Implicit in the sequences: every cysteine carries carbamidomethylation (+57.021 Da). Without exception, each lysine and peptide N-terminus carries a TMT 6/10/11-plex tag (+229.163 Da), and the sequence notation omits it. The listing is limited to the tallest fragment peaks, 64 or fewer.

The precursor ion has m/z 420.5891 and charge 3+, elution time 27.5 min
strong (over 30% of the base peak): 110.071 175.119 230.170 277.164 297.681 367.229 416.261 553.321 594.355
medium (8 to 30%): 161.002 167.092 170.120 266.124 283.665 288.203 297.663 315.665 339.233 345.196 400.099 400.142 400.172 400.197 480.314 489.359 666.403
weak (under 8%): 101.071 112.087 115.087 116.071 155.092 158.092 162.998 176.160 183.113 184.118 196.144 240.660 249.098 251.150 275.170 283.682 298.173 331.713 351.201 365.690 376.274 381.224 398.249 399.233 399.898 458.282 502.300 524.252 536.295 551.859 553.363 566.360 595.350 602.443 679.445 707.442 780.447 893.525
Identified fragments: y1 at 175.119, y2 at 288.203, y3 at 416.261, y4 at 553.321, y4²⁺ at 277.164, y5 at 666.403, y6 at 780.447, y7 at 893.525, b1 at 367.229, b1²⁺ at 184.118, b2 at 480.314, b2²⁺ at 240.660, b3 at 594.355, b3²⁺ at 297.681, b4 at 707.442, y1-NH3 at 158.092, y3-H2O at 398.249, y3-NH3 at 399.233, y4-NH3 at 536.295, a1 at 339.233, a3 at 566.360, a4 at 679.445, internal IH at 251.150, internal HQ at 266.124, immonium Q at 101.071, immonium H at 110.071, immonium R-NH3 at 112.087, whole tag at 230.170
Likeliest peptide: HINIHQLR (99%)
Theoretical neutral mass: 1258.7461 Da | Precursor mass error: -0.5 ppm | Intensity explained: 74% | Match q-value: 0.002 | Precursor neutral mass: 1258.745 Da

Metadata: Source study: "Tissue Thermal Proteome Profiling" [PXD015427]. The sample derives from Rattus norvegicus. The peptides result from digestion with trypsin. Setup: Q Exactive, HCD.